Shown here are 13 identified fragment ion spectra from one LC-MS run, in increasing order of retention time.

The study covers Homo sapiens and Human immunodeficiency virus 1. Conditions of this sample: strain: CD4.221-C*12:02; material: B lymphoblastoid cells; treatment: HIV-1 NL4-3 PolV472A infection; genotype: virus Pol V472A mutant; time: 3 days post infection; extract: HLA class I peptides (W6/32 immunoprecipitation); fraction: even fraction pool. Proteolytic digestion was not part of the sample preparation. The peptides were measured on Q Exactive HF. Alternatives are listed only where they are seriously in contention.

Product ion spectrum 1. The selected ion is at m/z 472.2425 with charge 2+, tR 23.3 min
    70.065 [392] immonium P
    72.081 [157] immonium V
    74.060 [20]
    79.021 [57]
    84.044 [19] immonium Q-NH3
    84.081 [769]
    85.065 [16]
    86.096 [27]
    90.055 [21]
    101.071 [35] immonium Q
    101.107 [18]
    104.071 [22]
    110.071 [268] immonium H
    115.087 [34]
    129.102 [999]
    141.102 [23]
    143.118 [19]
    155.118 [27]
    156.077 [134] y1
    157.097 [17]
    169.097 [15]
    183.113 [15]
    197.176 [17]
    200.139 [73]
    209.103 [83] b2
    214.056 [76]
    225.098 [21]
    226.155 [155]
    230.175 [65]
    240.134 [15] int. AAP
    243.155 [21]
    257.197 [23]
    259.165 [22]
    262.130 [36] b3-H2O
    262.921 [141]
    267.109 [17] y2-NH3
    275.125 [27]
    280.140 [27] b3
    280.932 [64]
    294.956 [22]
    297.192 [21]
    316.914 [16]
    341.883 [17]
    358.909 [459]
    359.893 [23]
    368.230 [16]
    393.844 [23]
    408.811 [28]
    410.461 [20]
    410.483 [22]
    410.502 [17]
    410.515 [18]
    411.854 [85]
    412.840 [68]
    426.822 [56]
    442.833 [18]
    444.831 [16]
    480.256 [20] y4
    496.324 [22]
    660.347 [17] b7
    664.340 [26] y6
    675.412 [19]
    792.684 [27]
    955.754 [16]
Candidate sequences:
1. HAAPSPVQH, firm, 98%

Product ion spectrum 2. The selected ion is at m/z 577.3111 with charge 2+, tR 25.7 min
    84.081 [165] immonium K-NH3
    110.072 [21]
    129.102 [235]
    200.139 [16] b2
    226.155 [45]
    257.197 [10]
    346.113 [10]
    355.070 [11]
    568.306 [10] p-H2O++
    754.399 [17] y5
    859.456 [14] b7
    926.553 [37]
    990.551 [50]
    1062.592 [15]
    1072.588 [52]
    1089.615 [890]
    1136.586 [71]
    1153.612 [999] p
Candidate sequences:
1. KAAEM[+15.9949]RRIY, good, 90%

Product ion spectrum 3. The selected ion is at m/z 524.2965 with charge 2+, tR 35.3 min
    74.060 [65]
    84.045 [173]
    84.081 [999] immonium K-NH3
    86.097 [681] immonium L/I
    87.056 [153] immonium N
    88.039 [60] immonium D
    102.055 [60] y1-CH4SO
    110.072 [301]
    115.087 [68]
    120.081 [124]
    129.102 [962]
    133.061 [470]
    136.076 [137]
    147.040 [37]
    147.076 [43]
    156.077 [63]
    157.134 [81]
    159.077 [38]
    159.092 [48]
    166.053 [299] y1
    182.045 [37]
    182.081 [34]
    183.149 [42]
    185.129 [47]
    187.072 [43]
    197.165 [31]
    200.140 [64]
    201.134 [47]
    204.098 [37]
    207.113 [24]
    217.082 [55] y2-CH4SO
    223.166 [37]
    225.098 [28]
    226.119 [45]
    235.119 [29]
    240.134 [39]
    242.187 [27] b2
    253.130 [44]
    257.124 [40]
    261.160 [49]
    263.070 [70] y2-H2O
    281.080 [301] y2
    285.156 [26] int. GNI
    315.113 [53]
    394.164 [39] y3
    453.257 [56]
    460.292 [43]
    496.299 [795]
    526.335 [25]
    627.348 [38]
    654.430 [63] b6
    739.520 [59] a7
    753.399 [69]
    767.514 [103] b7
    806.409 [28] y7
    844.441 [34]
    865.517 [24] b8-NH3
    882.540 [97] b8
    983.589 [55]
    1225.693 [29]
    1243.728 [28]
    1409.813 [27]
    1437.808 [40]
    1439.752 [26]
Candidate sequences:
1. KIKGNILDM[+15.9949], firm, 99%

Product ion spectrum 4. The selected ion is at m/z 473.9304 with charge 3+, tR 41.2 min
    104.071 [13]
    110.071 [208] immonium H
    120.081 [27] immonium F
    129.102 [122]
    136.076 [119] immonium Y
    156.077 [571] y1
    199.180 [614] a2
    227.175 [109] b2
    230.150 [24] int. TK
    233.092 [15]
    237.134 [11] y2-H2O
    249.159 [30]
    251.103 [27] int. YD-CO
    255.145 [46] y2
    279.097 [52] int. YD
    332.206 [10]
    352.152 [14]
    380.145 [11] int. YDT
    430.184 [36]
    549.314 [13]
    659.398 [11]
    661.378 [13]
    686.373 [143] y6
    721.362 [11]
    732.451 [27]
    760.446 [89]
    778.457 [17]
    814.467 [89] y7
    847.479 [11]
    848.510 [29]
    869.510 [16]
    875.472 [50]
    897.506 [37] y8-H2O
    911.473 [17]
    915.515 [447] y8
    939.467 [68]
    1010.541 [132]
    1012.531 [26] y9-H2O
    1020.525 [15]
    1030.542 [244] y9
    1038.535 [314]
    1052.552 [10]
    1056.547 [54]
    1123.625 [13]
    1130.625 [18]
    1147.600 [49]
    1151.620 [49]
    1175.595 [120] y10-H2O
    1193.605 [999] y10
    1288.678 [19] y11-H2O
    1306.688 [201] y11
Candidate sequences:
1. LIYDTKGRFAVH, firm, 99%

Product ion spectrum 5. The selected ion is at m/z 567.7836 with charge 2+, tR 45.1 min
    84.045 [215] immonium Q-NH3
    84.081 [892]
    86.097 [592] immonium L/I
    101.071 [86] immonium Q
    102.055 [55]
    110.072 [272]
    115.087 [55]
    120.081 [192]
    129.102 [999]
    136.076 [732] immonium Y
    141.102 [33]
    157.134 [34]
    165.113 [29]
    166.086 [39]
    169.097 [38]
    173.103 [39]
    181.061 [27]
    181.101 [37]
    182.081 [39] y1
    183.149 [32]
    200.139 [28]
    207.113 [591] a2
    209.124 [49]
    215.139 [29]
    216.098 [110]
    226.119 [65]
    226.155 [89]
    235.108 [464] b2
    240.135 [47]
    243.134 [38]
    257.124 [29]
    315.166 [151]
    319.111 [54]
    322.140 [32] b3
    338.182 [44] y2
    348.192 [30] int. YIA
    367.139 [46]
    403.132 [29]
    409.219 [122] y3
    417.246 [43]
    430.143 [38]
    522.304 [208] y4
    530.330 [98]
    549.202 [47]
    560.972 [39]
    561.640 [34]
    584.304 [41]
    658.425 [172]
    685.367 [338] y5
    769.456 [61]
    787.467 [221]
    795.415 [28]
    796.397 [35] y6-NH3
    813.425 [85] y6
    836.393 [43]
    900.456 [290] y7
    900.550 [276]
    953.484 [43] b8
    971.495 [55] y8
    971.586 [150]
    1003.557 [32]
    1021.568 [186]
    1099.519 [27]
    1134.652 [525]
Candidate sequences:
1. YASQYIARY, firm, 99%

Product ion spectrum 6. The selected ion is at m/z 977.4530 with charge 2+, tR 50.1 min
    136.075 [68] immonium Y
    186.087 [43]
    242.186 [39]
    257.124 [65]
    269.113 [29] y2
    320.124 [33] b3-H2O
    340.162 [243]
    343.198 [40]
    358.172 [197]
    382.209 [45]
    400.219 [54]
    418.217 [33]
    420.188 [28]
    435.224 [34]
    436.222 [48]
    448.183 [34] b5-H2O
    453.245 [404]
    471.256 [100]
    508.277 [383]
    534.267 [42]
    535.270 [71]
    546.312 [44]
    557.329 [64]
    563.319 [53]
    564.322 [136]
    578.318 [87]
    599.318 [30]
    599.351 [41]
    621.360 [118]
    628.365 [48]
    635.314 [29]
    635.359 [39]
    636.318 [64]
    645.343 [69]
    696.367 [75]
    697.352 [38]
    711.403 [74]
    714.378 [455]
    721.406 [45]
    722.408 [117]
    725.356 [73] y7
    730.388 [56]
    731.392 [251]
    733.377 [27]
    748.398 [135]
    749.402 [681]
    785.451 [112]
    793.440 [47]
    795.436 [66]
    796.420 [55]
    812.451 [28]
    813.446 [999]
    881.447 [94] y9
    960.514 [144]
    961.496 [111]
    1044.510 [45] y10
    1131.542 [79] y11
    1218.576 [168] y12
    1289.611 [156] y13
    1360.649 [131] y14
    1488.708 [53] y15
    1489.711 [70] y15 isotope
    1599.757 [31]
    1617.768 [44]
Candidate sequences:
1. SSYGAQAASSYGVRAAASSY, good, 90%

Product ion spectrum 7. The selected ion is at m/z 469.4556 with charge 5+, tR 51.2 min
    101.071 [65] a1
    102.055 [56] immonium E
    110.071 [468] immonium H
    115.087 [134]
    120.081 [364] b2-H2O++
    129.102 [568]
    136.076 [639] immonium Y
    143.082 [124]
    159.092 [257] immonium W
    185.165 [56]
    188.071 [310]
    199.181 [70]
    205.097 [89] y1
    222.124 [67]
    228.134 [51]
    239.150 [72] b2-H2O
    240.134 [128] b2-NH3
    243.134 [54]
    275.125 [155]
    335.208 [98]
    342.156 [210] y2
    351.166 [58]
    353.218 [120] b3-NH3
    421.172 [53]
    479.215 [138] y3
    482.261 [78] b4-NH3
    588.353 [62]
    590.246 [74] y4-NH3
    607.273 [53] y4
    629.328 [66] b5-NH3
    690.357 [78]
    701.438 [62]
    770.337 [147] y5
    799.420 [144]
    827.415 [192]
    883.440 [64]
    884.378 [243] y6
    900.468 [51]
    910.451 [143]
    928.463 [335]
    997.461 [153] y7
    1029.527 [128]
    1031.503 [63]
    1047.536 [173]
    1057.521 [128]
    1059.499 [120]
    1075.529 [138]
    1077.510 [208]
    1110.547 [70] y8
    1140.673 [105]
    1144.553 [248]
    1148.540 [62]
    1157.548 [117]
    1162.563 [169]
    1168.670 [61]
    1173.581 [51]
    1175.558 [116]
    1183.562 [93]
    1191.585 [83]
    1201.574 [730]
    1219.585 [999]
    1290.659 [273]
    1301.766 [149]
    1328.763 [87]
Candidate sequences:
1. QKLEFLKKSMLLNYQHHW, good, 90%

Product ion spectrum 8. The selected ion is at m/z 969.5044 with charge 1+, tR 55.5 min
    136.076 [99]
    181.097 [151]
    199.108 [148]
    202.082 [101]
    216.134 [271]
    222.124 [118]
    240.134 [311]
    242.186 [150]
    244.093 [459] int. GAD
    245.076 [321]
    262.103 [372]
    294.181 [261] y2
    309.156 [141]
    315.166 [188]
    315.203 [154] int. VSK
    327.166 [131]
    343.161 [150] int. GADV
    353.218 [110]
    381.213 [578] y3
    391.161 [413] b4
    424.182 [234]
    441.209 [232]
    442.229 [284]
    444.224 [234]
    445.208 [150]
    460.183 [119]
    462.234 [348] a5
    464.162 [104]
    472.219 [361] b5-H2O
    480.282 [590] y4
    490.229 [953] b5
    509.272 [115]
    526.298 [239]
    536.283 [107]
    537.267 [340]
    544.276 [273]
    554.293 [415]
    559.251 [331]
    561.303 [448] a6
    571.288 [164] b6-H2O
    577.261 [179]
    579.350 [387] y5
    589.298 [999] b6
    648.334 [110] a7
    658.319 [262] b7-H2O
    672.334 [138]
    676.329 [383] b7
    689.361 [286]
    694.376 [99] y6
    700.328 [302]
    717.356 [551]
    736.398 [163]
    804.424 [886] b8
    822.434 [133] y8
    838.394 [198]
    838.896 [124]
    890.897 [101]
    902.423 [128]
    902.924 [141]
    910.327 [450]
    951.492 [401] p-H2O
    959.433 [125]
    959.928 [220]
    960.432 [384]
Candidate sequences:
1. FGADVVSKF, firm, 99%

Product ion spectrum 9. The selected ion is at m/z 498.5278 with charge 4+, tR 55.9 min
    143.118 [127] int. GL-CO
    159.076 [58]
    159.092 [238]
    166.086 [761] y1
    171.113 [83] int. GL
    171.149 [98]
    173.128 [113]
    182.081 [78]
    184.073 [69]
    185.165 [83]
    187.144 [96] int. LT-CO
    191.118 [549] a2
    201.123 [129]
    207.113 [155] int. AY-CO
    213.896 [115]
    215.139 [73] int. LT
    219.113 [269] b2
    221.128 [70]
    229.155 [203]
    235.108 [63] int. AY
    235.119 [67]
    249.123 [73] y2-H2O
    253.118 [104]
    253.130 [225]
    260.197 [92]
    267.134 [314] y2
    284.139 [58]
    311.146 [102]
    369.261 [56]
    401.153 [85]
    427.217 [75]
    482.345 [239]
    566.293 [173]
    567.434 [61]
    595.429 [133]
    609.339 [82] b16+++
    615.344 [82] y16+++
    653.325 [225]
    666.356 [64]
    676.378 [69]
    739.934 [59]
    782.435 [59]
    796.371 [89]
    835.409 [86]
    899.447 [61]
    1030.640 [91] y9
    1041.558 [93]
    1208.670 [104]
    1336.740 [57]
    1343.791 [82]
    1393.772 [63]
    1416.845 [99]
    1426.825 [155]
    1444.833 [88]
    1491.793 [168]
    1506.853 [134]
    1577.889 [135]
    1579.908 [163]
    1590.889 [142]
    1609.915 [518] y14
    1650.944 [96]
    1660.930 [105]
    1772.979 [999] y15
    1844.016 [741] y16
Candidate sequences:
1. FAYPNRPDRPVLKGLTF, good, 90%

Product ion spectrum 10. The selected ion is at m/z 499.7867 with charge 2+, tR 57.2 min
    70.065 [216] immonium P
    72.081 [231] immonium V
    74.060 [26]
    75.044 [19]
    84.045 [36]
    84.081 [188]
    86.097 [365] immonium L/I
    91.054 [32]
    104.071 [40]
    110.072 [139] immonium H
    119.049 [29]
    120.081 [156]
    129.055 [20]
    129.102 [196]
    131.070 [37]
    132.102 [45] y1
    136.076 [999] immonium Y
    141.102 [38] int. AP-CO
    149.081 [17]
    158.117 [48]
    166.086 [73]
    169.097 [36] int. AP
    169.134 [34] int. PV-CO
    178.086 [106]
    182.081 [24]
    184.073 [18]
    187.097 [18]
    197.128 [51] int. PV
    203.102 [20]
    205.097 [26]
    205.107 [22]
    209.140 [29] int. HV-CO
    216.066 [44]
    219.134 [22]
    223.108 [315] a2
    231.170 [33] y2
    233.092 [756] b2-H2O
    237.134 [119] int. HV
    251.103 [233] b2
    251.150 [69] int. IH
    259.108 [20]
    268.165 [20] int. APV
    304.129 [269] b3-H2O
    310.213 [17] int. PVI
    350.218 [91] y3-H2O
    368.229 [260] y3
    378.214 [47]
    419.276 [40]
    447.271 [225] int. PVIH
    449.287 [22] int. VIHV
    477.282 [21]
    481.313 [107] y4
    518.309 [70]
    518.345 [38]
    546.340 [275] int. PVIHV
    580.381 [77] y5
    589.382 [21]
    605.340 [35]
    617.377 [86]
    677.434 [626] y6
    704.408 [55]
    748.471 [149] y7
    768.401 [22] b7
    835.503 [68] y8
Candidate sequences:
1. YSAPVIHVL, firm, 99%

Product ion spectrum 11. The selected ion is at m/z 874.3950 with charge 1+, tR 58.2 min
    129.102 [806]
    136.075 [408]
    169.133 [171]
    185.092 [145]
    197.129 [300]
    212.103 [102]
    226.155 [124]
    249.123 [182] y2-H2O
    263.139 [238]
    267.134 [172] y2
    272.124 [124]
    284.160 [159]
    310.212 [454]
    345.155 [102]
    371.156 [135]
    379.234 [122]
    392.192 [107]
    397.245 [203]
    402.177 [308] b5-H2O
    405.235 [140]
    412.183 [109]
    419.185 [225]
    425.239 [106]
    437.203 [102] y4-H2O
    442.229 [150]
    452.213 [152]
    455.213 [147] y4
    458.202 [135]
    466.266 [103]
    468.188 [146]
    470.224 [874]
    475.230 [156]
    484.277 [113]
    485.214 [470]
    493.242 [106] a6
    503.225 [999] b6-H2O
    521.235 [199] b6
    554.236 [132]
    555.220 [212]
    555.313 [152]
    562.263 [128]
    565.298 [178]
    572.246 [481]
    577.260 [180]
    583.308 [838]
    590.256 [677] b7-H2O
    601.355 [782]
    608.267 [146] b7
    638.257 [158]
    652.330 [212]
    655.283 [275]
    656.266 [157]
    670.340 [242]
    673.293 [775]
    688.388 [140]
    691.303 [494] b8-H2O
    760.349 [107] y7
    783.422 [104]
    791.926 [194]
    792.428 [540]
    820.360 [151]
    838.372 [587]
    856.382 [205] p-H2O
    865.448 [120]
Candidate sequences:
1. GGFGTTSTF, firm, 98%

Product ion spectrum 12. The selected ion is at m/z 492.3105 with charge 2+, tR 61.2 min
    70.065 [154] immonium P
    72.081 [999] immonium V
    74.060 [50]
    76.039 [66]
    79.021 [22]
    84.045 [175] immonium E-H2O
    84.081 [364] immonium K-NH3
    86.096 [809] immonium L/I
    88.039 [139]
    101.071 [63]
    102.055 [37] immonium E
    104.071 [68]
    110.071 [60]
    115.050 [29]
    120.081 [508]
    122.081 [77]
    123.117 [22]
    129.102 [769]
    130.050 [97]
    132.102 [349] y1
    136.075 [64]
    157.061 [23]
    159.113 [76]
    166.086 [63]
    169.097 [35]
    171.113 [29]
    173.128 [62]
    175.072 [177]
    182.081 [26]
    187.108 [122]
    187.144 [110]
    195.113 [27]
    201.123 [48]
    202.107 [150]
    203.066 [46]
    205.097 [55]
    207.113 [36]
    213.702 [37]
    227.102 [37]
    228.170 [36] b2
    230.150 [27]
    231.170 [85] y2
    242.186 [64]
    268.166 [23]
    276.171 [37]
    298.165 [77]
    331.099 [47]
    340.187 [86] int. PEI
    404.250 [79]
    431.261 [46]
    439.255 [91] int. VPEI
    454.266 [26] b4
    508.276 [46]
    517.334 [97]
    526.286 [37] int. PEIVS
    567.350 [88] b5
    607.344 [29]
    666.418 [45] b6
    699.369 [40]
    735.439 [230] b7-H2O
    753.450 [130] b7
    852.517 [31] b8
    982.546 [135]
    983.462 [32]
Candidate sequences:
1. KVPEIVSVL, firm, 99%

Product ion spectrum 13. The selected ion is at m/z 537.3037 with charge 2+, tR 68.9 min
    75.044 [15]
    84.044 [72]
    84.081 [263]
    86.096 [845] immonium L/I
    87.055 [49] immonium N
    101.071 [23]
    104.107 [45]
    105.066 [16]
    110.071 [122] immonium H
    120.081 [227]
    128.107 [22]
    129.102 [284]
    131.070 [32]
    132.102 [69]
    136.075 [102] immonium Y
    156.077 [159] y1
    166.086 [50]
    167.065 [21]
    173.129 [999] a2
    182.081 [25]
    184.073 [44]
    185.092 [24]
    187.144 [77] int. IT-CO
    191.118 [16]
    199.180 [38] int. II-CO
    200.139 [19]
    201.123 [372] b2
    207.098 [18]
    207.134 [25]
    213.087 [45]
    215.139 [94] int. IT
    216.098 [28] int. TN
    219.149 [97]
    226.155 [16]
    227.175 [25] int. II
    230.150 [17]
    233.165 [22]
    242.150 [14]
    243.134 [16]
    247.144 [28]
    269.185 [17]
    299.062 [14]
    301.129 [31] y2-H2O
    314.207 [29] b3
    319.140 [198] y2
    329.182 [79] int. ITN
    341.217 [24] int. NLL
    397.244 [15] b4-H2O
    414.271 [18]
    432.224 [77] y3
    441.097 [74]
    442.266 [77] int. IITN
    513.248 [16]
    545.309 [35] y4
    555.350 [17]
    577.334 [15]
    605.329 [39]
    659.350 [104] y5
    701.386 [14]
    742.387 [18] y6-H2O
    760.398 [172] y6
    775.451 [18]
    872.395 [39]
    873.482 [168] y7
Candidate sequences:
1. SIITNLLYH, firm, 99%